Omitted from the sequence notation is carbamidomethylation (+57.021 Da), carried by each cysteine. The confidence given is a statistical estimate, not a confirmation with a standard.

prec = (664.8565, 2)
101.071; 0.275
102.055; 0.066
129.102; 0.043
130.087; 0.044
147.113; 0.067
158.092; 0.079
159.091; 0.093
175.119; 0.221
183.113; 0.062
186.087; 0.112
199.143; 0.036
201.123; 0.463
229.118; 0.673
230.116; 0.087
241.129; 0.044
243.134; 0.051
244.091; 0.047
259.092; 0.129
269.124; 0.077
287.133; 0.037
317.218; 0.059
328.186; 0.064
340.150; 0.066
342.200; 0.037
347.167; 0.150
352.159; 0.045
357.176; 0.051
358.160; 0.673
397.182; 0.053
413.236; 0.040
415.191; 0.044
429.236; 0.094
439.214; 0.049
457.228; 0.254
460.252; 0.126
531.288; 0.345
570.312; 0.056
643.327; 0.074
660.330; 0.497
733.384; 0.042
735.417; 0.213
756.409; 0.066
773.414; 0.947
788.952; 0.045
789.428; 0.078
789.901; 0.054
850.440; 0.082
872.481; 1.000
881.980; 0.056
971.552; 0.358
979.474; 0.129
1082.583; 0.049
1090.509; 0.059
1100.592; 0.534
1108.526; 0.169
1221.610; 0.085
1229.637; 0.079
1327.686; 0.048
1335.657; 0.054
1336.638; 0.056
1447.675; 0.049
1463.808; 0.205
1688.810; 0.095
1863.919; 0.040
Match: VEEVVLEAIGDR
ID confidence: very strong
Close rivals: none
Formula: C57H97N15O21; Theoretical neutral mass: 1327.6983 Da; Share of listed intensity explained: 71%; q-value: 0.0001; Observed mass: 1327.698 Da; Residues the ladder does not order: G10-D11
Assignments:
ion	m/z
Imm-E	102.055
y1-NH3	158.092
y1	175.119
internal-VV	199.143
a2	201.123
b2	229.118
internal-LE	243.134
internal-EE	259.092
internal-EVV	328.186
b3-H2O	340.150
internal-VLE	342.200
y3	347.167
internal-AIGD	357.176
b3	358.160
internal-VLEA	413.236
a4	429.236
b4-H2O	439.214
b4	457.228
y4	460.252
y5	531.288
y6	660.330
y7	773.414
y8	872.481
y9	971.552
y10-H2O	1082.583
y10	1100.592
y11	1229.637

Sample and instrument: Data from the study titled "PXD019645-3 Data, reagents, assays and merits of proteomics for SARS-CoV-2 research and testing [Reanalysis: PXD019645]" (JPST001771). Sample conditions: material: cells. The enzyme used for digestion was trypsin. These spectra were measured on Orbitrap Fusion Lumos.